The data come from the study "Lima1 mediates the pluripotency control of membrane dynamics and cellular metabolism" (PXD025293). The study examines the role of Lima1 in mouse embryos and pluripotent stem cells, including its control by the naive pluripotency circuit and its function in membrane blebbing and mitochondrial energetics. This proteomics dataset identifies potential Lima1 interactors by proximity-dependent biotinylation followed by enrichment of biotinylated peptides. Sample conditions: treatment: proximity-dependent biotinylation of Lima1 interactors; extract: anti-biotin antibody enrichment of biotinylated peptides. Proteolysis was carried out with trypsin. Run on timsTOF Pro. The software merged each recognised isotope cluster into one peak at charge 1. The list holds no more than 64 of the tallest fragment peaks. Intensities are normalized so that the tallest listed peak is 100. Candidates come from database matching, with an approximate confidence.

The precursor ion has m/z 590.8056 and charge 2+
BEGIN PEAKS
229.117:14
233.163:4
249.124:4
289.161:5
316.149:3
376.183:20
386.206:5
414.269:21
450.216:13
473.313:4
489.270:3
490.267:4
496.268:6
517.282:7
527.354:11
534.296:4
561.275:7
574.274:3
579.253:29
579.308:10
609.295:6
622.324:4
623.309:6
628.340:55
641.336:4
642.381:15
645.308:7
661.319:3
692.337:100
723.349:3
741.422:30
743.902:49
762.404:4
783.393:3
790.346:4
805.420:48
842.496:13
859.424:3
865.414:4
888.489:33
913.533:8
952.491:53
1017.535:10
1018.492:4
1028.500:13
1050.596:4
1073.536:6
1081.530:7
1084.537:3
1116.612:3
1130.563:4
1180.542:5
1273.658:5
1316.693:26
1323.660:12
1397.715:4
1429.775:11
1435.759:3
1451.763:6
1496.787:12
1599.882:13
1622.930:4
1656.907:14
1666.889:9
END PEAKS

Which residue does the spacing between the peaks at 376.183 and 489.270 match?
Taking the difference yields 113.087, in agreement with leucine or isoleucine (L/I), residue mass 113.084.

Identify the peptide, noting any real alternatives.
VEFILEQM[+15.9949]R
Probability: 99%
Also possible: none in contention

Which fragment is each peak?
450.216: y3
579.253: y4
692.337: y5
805.420: y6
952.491: y7
1081.530: y8
229.117: b2
376.183: b3
489.270: b4
628.340: y5-CH4SO
741.422: y6-CH4SO
888.489: y7-CH4SO
1017.535: y8-CH4SO

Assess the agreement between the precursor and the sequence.
Referenced to the computed m/z of 590.8052, the error is +0.7 ppm.

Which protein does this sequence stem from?
26S proteasome non-ATPase regulatory subunit 12 (Psmd12, Q9D8W5), residues 183 to 191.

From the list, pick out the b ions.
b2, b3 and b4.